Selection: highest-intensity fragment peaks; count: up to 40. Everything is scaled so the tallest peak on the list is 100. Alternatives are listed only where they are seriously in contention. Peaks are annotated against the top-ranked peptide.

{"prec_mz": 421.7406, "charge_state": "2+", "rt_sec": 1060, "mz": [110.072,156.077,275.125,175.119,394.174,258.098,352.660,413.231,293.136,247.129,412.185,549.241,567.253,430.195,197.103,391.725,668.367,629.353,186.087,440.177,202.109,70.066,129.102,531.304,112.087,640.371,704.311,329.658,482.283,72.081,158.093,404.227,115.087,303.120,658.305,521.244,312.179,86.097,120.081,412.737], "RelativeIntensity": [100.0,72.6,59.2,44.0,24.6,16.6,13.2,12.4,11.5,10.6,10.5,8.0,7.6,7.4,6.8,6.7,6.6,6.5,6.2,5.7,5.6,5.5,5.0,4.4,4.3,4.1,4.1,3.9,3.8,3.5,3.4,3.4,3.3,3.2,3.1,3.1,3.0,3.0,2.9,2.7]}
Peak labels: 175.119 = y1 +R; 312.179 = y2 +H; 482.283 = y4 +AV; 629.353 = y5 +F; 531.304 = b5; 668.367 = b6 +H; 158.093 = y1-NH3; 197.103 = b2-NH3; 640.371 = a6; 412.737 = parent-H2O 2+; 413.231 = parent-NH3 2+; 72.081 = V immonium; 110.072 = H immonium; 112.087 = R-NH3 immonium; 120.081 = F immonium
Candidate: GRFAVHR, probability 98%
Mods: none
Calculated mass: 841.4671 Da
Matched intensity: 41%
Bonds covered: 4 of 6
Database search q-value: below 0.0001
Observed mass: 841.467 Da
Order taken from the database: G1-R2, A4-V5

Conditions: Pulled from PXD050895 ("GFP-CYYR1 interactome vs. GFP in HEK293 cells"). The sample was taken from Homo sapiens. The protease here was trypsin. Tandem mass spectra were obtained on Q Exactive HF-X by means of HCD fragmentation.